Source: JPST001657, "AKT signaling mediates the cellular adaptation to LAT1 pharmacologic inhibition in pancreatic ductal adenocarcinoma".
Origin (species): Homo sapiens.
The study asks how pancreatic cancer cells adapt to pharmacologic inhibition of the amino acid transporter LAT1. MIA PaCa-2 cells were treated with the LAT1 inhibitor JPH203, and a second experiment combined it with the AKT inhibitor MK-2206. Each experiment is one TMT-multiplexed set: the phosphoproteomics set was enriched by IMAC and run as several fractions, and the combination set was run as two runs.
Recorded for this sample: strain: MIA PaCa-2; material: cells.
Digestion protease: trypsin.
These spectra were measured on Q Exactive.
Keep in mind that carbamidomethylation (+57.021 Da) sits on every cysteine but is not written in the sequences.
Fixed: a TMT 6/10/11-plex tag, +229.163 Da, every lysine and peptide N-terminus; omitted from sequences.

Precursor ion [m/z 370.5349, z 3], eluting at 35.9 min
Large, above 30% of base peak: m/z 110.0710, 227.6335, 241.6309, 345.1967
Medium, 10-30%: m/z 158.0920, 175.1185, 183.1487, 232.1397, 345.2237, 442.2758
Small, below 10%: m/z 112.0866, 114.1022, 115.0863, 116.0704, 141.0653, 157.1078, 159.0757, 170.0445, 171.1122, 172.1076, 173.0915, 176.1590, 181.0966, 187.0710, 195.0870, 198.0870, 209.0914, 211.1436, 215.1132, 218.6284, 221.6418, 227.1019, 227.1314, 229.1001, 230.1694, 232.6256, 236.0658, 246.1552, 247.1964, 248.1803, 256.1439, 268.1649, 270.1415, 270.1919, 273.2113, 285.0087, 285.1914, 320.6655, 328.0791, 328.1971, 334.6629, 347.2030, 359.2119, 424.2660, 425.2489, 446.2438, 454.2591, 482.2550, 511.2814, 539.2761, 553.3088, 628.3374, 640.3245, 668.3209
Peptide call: DHGEPIGR (near certain)
PTMs: only the fixed ones | Molecular formula: C44[13C]4H77N14[15N]O15 | Monoisotopic mass: 1108.5828 Da | Error: +0.1 ppm | Bond coverage: 7 of 7 | Measured neutral mass: 1108.583 Da | Termini: one end was not made by the enzyme | Residues the ladder does not order: none
Assignments: b2^2+ at 241.6309; immonium H at 110.0710; b1 at 345.1967; y4 at 442.2758; int PI-CO at 183.1487; y1 at 175.1185; y3 at 345.2237; y2 at 232.1397; y1-NH3 at 158.0920; b3 at 539.2761; b3^2+ at 270.1415; b2-H2O^2+ at 232.6256; y2-NH3 at 215.1132; b2 at 482.2550; cleaved tag at 230.1694; y4^2+ at 221.6418; int PI at 211.1436; a2 at 454.2591; immonium R-NH3 at 112.0866; y3-NH3 at 328.1971; y4-NH3 at 425.2489; y6 at 628.3374; y4-H2O at 424.2660; a4 at 640.3245; y5-H2O at 553.3088; int GE-CO at 159.0757; b4^2+ at 334.6629; int GE at 187.0710; y1-H2O at 157.1078; int PIG at 268.1649; int EP at 227.1019; b4 at 668.3209; int EP-H2O at 209.0914; int IG at 171.1122; int HG at 195.0870; a3 at 511.2814